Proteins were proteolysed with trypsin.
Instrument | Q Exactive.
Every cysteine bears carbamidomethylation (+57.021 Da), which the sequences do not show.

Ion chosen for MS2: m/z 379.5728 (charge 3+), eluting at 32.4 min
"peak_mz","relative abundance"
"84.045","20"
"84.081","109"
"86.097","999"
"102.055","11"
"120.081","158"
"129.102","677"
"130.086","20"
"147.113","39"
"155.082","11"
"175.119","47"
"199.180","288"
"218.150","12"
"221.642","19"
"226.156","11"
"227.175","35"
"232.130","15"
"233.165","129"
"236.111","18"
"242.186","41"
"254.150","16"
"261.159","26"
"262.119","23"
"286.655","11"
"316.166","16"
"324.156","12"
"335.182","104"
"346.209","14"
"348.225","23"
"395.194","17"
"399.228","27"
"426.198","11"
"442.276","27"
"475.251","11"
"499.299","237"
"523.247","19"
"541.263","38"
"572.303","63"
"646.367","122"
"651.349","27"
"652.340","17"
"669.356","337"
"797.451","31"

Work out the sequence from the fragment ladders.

Precursor m/z = 379.5728, charge = 3+, neutral mass = 1135.697 Da.

y-ion series, C-terminus onward, starting at 19.018 (water plus a proton):
y1 147.113: +128.095 = K
y3 346.209: +199.096 = possibly A + Q
y4 475.251: +129.042 = E
y5 572.303: +97.052 = P
y6 669.356: +97.053 = P
y7 797.451: +128.095 = K
What is left from the last y ion to MH+: 339.25 = a gap (residues unknown)

These steps get as far as [339.25]KPPE[199.096]K, leaving the gaps open.

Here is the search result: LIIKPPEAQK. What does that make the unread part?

339.25: LII, 339.252 by calculation
199.096: AQ, 199.096 by calculation
Calculated mass 1135.696 Da; observed 1135.697 Da.

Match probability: 99%
Fragment assignments: y1 (147.11), y3 (346.21), y4 (475.25), y5 (572.30), y5²⁺ (286.66), y6 (669.36), y6²⁺ (335.18), y7 (797.45), y7²⁺ (399.23), b2 (227.18), y1-H2O (129.10), y1-NH3 (130.09), y6-H2O (651.35), a2 (199.18), int(KP) (226.16), int(IK) (242.19), int(PPE) (324.16), int(PPEA) (395.19), int(PEAQ) (426.20), int(PPEAQ) (523.25), E-H2O immonium (84.05), K-NH3 immonium (84.08), L/I immonium (86.10), E immonium (102.06)